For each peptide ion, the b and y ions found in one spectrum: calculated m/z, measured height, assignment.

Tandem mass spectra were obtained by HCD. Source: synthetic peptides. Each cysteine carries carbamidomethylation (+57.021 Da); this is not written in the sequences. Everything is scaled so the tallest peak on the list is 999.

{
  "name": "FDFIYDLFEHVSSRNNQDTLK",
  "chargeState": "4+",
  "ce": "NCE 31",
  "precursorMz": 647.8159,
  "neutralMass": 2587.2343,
  "data": {"1162.581": [38, "y_10"], "1090.043": [78, "y_18++"], "1033.500": [711, "y_17++"], "951.969": [514, "y_16++"], "894.455": [300, "y_15++"], "837.913": [474, "y_14++"], "776.054": [91, "y_19+++"], "764.379": [386, "y_13++"], "727.031": [179, "y_18+++"], "699.858": [299, "y_12++"], "689.336": [757, "y_17+++"], "634.982": [180, "y_16+++"], "631.328": [139, "y_11++"], "604.330": [37, "y_5"], "596.639": [184, "y_15+++"], "581.794": [141, "y_10++"], "558.945": [81, "y_14+++"], "466.908": [30, "y_12+++"], "410.171": [311, "b_3"], "361.245": [179, "y_3"], "359.188": [82, "y_9+++"], "263.103": [999, "b_2"], "260.197": [75, "y_2"], "147.113": [317, "y_1"]}
}

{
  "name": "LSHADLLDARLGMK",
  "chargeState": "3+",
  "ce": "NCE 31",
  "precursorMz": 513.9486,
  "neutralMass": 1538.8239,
  "data": {"1202.656": [24, "y_11"], "1131.619": [32, "y_10"], "1016.592": [18, "y_9"], "903.508": [63, "y_8"], "865.441": [129, "b_8"], "790.424": [167, "y_7"], "750.414": [28, "b_7"], "713.877": [162, "y_13++"], "697.366": [65, "b_13++"], "675.397": [100, "y_6"], "670.361": [264, "y_12++"], "637.330": [135, "b_6"], "631.846": [111, "b_12++"], "604.360": [16, "y_5"], "603.336": [23, "b_11++"], "601.832": [362, "y_11++"], "566.313": [125, "y_10++"], "546.793": [34, "b_10++"], "524.246": [119, "b_5"], "508.800": [114, "y_9++"], "452.258": [49, "y_8++"], "448.259": [38, "y_4"], "409.219": [62, "b_4"], "395.716": [20, "y_7++"], "338.202": [999, "y_6++"], "335.175": [28, "y_3"], "319.169": [13, "b_6++"], "278.153": [24, "y_2"], "201.123": [109, "b_2"], "147.113": [210, "y_1"]}
}

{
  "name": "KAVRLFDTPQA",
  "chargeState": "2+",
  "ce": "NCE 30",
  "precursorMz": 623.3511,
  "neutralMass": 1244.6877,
  "data": {"1117.600": [126, "y_10"], "1046.563": [86, "y_9"], "947.495": [25, "y_8"], "931.536": [999, "b_8"], "830.488": [750, "b_7"], "715.461": [118, "b_6"], "578.827": [522, "b_10++"], "568.393": [59, "b_5"], "514.798": [365, "b_9++"], "466.272": [203, "b_8++"], "455.309": [76, "b_4"], "416.214": [131, "y_4"], "415.748": [39, "b_7++"], "358.234": [19, "b_6++"], "315.166": [970, "y_3"], "218.114": [93, "y_2"], "200.139": [25, "b_2"]}
}

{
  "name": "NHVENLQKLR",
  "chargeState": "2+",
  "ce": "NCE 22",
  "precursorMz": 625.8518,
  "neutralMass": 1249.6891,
  "data": {"1076.585": [101, "b_9"], "999.595": [887, "y_8"], "963.501": [105, "b_8"], "900.526": [707, "y_7"], "835.406": [68, "b_7"], "771.484": [195, "y_6"], "707.347": [84, "b_6"], "657.441": [64, "y_5"], "568.830": [368, "y_9++"], "544.357": [50, "y_4"], "500.301": [77, "y_8++"], "480.220": [184, "b_4"], "351.178": [526, "b_3"], "288.203": [93, "y_2"], "252.109": [999, "b_2"], "175.119": [169, "y_1"]}
}

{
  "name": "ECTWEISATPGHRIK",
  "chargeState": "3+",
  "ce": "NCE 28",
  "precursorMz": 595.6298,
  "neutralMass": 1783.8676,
  "data": {"1208.675": [25, "y_11"], "1079.632": [35, "y_10"], "966.548": [109, "y_9"], "879.516": [44, "y_8"], "828.420": [55, "y_14++"], "808.479": [123, "y_7"], "748.404": [845, "y_13++"], "707.431": [516, "y_6"], "697.881": [683, "y_12++"], "610.378": [37, "y_5"], "604.841": [999, "y_11++"], "540.320": [668, "y_10++"], "483.778": [446, "y_9++"], "440.262": [38, "y_8++"], "404.743": [106, "y_7++"], "391.128": [39, "b_3"], "354.219": [270, "y_6++"], "290.081": [135, "b_2"], "260.197": [37, "y_2"], "147.113": [117, "y_1"]}
}

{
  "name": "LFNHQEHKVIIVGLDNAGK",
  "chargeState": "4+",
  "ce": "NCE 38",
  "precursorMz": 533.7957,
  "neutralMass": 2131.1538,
  "data": {"906.422": [156, "b_7"], "773.415": [179, "y_8"], "769.363": [174, "b_6"], "680.380": [97, "b_11++"], "674.347": [999, "y_7"], "640.320": [140, "b_5"], "623.838": [371, "b_10++"], "617.325": [230, "y_6"], "567.296": [636, "b_9++"], "517.762": [404, "b_8++"], "512.262": [69, "b_4"], "504.241": [870, "y_5"], "389.214": [327, "y_4"], "387.211": [42, "y_8++"], "275.171": [344, "y_3"], "261.160": [183, "b_2"], "204.134": [356, "y_2"], "147.113": [405, "y_1"]}
}

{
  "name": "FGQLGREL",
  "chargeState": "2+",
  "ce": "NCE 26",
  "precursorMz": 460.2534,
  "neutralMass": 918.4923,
  "data": {"788.405": [34, "b_7"], "772.431": [682, "y_7"], "715.410": [290, "y_6"], "659.362": [33, "b_6"], "587.351": [925, "y_5"], "503.261": [5, "b_5"], "474.267": [999, "y_4"], "446.240": [64, "b_4"], "417.246": [38, "y_3"], "394.706": [40, "b_7++"], "386.719": [17, "y_7++"], "358.208": [112, "y_6++"], "333.156": [532, "b_3"], "330.185": [7, "b_6++"], "294.179": [5, "y_5++"], "261.145": [9, "y_2"], "205.097": [240, "b_2"], "132.102": [36, "y_1"]}
}

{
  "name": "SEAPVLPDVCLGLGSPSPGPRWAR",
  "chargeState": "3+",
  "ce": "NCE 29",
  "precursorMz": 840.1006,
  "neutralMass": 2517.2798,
  "data": {"1181.587": [12, "b_11"], "1151.610": [69, "y_22++"], "1116.091": [228, "y_21++"], "1067.565": [86, "y_20++"], "1023.548": [11, "y_9"], "1018.031": [205, "y_19++"], "961.489": [999, "y_18++"], "912.962": [42, "y_17++"], "908.472": [17, "b_9"], "855.449": [187, "y_16++"], "805.915": [52, "y_15++"], "725.899": [29, "y_14++"], "669.357": [41, "y_13++"], "597.324": [45, "b_6"], "584.305": [20, "y_11++"], "512.278": [11, "y_9++"], "484.240": [45, "b_5"], "385.172": [31, "b_4"], "288.119": [78, "b_3"], "217.082": [229, "b_2"], "175.119": [49, "y_1"]}
}